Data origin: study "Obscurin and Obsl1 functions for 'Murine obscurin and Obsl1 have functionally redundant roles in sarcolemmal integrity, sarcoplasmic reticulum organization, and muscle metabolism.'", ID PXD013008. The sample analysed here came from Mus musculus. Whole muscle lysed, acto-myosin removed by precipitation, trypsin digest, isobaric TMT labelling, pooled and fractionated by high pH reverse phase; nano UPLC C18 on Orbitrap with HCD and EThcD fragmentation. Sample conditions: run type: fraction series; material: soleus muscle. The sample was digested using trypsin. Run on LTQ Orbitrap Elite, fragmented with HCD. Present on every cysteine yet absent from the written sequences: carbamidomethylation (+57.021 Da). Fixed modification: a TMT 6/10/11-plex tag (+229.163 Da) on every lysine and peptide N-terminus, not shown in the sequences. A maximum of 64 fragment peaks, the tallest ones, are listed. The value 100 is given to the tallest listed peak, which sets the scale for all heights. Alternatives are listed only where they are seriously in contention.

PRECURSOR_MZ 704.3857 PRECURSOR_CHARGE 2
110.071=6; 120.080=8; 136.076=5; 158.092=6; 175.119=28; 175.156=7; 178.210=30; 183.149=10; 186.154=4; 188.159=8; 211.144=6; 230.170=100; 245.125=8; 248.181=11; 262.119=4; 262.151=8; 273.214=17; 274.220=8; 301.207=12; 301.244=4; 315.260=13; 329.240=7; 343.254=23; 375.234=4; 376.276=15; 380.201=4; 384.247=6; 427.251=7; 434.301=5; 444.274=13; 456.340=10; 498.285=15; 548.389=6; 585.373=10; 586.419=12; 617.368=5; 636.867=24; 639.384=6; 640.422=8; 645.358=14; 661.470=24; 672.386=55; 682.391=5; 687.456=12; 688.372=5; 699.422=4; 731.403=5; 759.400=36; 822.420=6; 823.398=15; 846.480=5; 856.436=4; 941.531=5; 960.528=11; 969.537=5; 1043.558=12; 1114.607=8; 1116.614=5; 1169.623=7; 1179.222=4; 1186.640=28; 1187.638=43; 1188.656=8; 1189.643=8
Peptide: AM(ox)NFNPIISR - near certain
Modified residues: oxidation on M2
Molecular formula: C59[13C]4H103N16[15N]O17S
Calculated mass: 1406.7543 Da
Bond coverage: 8 of 9
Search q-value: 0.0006
Peptide ends: one end was not made by the enzyme
Fragment annotation: 175.119 [y1], 262.151 [y2], 375.234 [y3], 585.373 [y5], 699.422 [y6], 846.480 [y7], 960.528 [y8], 301.207 [b1], 823.398 [b5], 158.092 [y1-NH3], 245.125 [y2-NH3], 682.391 [y6-NH3], 1043.558 [y9-CH4SO], 384.247 [b2-CH4SO], 498.285 [b3-CH4SO], 645.358 [b4-CH4SO], 759.400 [b5-CH4SO], 969.537 [b7-CH4SO], 273.214 [a1], 672.386 [p-CH4SO^2], 120.080 [immonium F], 230.170 [whole tag]